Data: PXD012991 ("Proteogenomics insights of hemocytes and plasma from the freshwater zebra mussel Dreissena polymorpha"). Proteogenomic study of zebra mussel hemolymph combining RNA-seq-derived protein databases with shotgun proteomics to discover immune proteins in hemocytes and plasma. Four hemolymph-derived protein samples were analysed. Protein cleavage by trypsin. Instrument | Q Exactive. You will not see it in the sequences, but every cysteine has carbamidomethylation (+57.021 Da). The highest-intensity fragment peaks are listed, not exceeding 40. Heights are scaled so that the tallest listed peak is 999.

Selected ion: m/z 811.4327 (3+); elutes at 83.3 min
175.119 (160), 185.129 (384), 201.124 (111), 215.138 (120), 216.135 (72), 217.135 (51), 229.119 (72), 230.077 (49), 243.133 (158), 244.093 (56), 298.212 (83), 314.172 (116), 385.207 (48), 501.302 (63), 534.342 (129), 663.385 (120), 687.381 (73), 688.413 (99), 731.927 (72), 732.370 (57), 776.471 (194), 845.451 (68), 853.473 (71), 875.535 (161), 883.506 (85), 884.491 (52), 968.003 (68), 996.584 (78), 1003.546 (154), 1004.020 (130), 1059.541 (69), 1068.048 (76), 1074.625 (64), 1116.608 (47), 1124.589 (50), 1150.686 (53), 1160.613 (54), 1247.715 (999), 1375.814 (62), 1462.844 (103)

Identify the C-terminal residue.
R (arginine).

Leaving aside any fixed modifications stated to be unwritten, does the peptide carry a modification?
None to report.

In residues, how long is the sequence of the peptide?
Number of residues: 21.

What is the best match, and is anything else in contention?
LALEANDNESKPFQVLEFLVR [0.99]

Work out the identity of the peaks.
175.119 y1, 185.129 b2, 215.138 internal LE-28, 216.135 internal SK, 230.077 internal ND, 243.133 internal LE, 244.093 internal NE, 298.212 b3, 314.172 internal ALE, 385.207 internal ALEA, 534.342 y4, 663.385 y5, 688.413 y11^2, 731.927 y12^2, 776.471 y6, 853.473 y14^2, 875.535 y7, 968.003 y16^2, 1059.541 y18-17^2, 1068.048 y18^2, 1124.589 y19^2, 1247.715 y10, 1375.814 y11, 1462.844 y12

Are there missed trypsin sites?
Missed sites: 0.

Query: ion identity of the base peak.
The ion at m/z 1247.715 is y10, corresponding to the last 10 residues (PFQVLEFLVR), charge 1+.

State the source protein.
GB1/RHD3-type G domain-containing protein (DPMN_096075, A0A9D4L928), residues 186 to 206.